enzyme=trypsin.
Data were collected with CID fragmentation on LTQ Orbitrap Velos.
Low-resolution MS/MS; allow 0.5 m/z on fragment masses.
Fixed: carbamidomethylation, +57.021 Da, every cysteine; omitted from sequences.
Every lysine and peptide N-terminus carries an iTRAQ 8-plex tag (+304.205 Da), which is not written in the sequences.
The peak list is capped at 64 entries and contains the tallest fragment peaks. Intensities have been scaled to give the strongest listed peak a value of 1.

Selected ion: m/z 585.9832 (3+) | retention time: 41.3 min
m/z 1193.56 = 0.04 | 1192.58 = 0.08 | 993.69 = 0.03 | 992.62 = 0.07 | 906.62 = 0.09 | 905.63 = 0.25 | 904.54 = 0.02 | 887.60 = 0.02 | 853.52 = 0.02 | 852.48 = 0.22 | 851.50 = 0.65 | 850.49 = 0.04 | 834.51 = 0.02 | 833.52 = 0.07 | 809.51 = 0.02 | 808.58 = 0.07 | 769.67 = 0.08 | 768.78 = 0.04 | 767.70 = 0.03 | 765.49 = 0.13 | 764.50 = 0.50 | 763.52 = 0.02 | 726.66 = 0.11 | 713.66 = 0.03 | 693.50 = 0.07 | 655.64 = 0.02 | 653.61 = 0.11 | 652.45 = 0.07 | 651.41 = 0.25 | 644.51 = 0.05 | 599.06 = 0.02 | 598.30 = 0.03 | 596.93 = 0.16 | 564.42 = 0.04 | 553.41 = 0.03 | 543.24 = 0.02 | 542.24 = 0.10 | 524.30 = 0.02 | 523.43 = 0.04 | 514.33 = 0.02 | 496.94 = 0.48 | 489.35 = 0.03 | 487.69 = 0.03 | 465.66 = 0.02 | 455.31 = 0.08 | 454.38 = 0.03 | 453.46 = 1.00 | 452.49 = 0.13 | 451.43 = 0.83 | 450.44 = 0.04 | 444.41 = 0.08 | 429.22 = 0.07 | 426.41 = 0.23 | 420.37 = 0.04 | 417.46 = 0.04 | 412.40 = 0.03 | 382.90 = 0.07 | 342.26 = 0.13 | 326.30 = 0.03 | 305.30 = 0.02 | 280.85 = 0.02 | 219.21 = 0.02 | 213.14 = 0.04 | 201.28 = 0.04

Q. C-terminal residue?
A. Residue: lysine (K).

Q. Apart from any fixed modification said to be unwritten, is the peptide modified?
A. No, none to report.

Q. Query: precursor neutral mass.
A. Neutral mass = 3 × (m/z − 1.00728) = 1754.928 Da.

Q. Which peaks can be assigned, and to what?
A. 451.43 y(1) +K; 564.42 y(2) +L; 693.50 y(3) +E; 808.58 y(4) +D; 905.63 y(5) +P; 453.46 y(5)^2+; 992.62 y(6) +S; 496.94 y(6)^2+; 553.41 y(7)^2+ +L; 420.37 b(1) +D; 651.41 b(3) +CA; 764.50 b(4) +L; 851.50 b(5) +S; 426.41 b(5)^2+; 1192.58 b(8) +PDE; 596.93 b(8)^2+; 653.61 b(9)^2+ +L; 887.60 y(5)-18; 833.52 b(5)-18; 523.43 b(7)-18^2+; 644.51 b(9)-18^2+; 452.49 y(1) M+1; 652.45 b(3) M+1; 765.49 b(4) M+1; 809.51 y(4) M+1; 834.51 b(5)-18 M+1; 852.48 b(5) M+1; 906.62 y(5) M+1; 993.69 y(6) M+1; 1193.56 b(8) M+1

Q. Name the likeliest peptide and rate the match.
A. DCALSPDELK
Estimated confidence: almost certain, 99%
Alternatives: none in contention

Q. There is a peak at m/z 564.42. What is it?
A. The m/z 564.42 peak is y(2), meaning the last 2 residues (LK), charge 1+.